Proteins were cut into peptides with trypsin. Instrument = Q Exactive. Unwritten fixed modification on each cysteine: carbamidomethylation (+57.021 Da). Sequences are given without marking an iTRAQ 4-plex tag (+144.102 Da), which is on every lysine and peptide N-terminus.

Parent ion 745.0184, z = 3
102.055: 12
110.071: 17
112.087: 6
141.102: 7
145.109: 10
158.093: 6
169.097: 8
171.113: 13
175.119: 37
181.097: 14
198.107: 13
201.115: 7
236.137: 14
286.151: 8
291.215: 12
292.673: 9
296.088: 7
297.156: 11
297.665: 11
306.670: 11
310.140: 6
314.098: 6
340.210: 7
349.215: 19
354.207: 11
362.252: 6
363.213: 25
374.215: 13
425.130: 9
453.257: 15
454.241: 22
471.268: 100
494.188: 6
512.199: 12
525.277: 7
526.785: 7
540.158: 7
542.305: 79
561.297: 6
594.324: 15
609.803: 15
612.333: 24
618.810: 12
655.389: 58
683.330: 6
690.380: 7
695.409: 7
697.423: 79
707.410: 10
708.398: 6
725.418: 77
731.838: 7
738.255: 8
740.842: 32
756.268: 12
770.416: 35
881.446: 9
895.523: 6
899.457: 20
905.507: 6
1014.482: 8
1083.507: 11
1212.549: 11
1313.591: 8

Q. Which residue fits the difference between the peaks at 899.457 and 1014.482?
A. gap=115.025; residue=aspartate (D); residue mass=115.027

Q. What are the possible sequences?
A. RHSSLPTES[Phospho]DEDIAPAQR
Confidence: highly likely, 95%

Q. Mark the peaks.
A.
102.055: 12 [E immonium]
110.071: 17 [H immonium]
112.087: 6 [R-NH3 immonium]
141.102: 7 [internal AP-CO]
145.109: 10 [intact tag]
158.093: 6 [y1-NH3]
169.097: 8 [internal AP]
171.113: 13 [?]
175.119: 37 [y1]
181.097: 14 [?]
198.107: 13 [?]
201.115: 7 [?]
236.137: 14 [y4(2+)]
286.151: 8 [y2-NH3]
291.215: 12 [?]
292.673: 9 [?]
296.088: 7 [?]
297.156: 11 [internal PAQ]
297.665: 11 [b4-H2O(2+)]
306.670: 11 [b4(2+)]
310.140: 6 [?]
314.098: 6 [?]
340.210: 7 [?]
349.215: 19 [?]
354.207: 11 [b5-H2O(2+)]
362.252: 6 [?]
363.213: 25 [b5(2+)]
374.215: 13 [y3]
425.130: 9 [?]
453.257: 15 [b7-H2O(2+)]
454.241: 22 [y4-NH3]
471.268: 100 [y4]
494.188: 6 [?]
512.199: 12 [?]
525.277: 7 [y5-NH3]
526.785: 7 [b8(2+)]
540.158: 7 [?]
542.305: 79 [y5]
561.297: 6 [b9-H3PO4(2+)]
594.324: 15 [b4-H2O]
609.803: 15 [?]
612.333: 24 [b4]
618.810: 12 [b10-H3PO4(2+)]
655.389: 58 [y6]
683.330: 6 [b11-H3PO4(2+)]
690.380: 7 [?]
695.409: 7 [?]
697.423: 79 [a5]
707.410: 10 [b5-H2O]
708.398: 6 [b5-NH3]
725.418: 77 [b5]
731.838: 7 [?]
738.255: 8 [?]
740.842: 32 [b12-H3PO4(2+)]
756.268: 12 [?]
770.416: 35 [y7]
881.446: 9 [y8-H2O]
895.523: 6 [?]
899.457: 20 [y8]
905.507: 6 [b7-H2O]
1014.482: 8 [y9]
1083.507: 11 [y10-H3PO4]
1212.549: 11 [y11-H3PO4]
1313.591: 8 [y12-H3PO4]